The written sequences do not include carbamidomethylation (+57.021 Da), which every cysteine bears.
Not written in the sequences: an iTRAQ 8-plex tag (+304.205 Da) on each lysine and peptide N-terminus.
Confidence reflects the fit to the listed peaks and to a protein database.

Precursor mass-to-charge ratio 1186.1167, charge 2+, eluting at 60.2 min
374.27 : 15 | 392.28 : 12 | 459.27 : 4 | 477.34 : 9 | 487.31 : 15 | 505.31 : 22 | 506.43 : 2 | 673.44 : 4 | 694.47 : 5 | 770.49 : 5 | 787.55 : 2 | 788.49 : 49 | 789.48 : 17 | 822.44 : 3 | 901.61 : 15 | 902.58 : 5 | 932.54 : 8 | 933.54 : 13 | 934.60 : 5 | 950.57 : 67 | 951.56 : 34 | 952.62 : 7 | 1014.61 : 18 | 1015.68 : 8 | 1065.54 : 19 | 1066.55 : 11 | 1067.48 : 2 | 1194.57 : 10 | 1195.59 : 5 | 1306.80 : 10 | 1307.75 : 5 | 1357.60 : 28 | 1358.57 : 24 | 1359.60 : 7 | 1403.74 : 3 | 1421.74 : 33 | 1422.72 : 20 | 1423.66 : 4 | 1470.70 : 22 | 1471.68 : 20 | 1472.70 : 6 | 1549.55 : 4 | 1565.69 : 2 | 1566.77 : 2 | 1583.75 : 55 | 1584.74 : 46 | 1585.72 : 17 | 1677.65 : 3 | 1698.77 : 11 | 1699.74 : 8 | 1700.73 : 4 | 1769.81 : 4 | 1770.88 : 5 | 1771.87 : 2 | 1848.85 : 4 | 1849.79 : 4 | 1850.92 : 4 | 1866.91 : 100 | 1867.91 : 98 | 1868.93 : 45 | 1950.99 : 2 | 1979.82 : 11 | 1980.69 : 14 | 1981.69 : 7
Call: SLPADILYEDQQCLVFR
Chance of being right: 0.99
Theoretical neutral mass: 2370.2196 Da; Error: -0.3 ppm; Share of listed intensity explained: 87%; Backbone bonds with an ion: 13 of 16; Order not fixed by the main ion series: C13-L14, V15-R17
Peak labels: y5 at 694.47, y6 at 822.44, y7 at 950.57, y8 at 1065.54, y9 at 1194.57, y10 at 1357.60, y11 at 1470.70, y12 at 1583.75, y13 at 1698.77, y14 at 1769.81, y15 at 1866.91, y16 at 1979.82, b1 at 392.28, b2 at 505.31, b4 at 673.44, b5 at 788.49, b6 at 901.61, b7 at 1014.61, b9 at 1306.80, b10 at 1421.74, b14 at 1950.99, y7-H2O at 932.54, y7-NH3 at 933.54, y12-H2O at 1565.69, y12-NH3 at 1566.77, y15-H2O at 1848.85, b2-H2O at 487.31, b5-H2O at 770.49, b10-H2O at 1403.74, a2 at 477.34, b2 13C at 506.43, b5 13C at 789.48, b6 13C at 902.58, y7-NH3 13C at 934.60, y7 13C at 951.56, b7 13C at 1015.68, y8 13C at 1066.55, y9 13C at 1195.59, b9 13C at 1307.75, y10 13C at 1358.57, b10 13C at 1422.72, y11 13C at 1471.68, y12 13C at 1584.74, y13 13C at 1699.74, y14 13C at 1770.88, y15 13C at 1867.91, y16 13C at 1980.69

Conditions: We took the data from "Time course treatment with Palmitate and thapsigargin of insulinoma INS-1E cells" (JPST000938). The material is from Rattus rattus. The sample: material: INS-1E insulinoma cells; strain: INS-1E. Enzymatic digestion was performed using trypsin. Fragmentation: CID; instrument: LTQ Orbitrap Velos. Fragments were measured at unit resolution, so match them within 0.5 m/z.